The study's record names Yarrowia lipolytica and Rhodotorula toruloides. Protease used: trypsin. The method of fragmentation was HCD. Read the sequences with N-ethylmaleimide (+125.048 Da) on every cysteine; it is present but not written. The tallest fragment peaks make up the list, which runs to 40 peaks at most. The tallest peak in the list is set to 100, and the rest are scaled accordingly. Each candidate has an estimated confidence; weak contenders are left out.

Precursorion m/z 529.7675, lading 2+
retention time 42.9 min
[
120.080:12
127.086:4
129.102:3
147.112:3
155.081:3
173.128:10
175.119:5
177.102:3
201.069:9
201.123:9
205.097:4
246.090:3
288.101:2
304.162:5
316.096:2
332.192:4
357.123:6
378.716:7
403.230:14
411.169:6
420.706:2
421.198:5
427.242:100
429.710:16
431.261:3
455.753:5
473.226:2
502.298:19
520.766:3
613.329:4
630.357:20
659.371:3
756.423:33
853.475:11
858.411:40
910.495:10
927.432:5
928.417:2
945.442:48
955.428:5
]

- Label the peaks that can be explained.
  y1 (175.12), y2 (304.16), y3 (403.23), y4 (502.30), y5 (630.36), y6 (858.41), y6++ (429.71), y7 (945.44), y7++ (473.23), b2 (201.12), y5-NH3 (613.33), y6-H2O++ (420.71), y6-NH3++ (421.20), y7-H2O (927.43), y7-NH3 (928.42), b3-H2O (411.17), a2 (173.13), p-H2O++ (520.77), internal-SC-CO (288.10), internal-SC (316.10), internal-CQ (357.12)

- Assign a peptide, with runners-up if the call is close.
  1. LSCQVVER [0.99]
Likely interfering peptide: FGPPEVVGQK/2 at m/z 529.29, with y1 (147.11), b2 (205.10), y3 (332.19), y4 (431.26), y6 (659.37), y7 (756.42), y8 (853.48), y9 (910.50)